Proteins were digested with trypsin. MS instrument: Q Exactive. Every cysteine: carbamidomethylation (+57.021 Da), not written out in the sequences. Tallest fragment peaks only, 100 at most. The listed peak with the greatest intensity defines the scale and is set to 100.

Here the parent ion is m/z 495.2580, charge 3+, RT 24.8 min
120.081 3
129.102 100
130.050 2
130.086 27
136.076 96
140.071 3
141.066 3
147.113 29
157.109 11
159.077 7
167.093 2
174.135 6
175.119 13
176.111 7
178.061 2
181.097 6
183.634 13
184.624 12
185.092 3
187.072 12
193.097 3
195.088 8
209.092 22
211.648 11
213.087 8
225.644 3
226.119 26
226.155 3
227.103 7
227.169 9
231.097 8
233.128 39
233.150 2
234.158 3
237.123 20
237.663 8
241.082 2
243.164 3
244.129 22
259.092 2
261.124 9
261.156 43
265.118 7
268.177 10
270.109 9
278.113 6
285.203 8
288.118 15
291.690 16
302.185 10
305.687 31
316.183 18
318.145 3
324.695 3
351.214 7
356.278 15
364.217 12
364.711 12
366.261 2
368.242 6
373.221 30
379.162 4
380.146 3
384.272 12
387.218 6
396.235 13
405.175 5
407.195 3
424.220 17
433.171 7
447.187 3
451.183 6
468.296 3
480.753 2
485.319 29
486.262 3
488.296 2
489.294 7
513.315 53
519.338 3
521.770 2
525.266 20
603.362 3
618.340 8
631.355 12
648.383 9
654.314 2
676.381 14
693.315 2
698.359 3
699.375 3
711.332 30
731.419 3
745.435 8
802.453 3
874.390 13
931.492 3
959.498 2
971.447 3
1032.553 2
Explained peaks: y1-H2O (129.102) | imm(Y) (136.076) | b4 (513.315) | y2 (261.156) | b5++ (305.687) | y6 (711.332) | y1 (147.113) | a4 (485.319) | y1-NH3 (130.086) | y2-NH3 (244.129) | y4 (525.266) | y3 (424.220) | GET internal (288.118) | a3 (356.278) | b3-H2O++ (183.634) | y7 (874.390) | b3 (384.272) | b2-NH3 (268.177) | GET-H2O internal (270.109) | b2 (285.203) | b6++ (387.218) | YGET internal (451.183) | TYN internal (379.162) | PYG internal (318.145) | EPYG internal (447.187) | y3-NH3 (407.195) | y8 (971.447) | y5 (654.314) | b8 (959.498) | b9-H2O++ (521.770) | y6-H2O (693.315) | b3-H2O (366.261)
Top candidate: RKVEPYGETYNK - 99%
Mods: none; Formula: C66H102N18O21; Precursor mass error: +3.7 ppm; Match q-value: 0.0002; Neutral mass: 1482.752 Da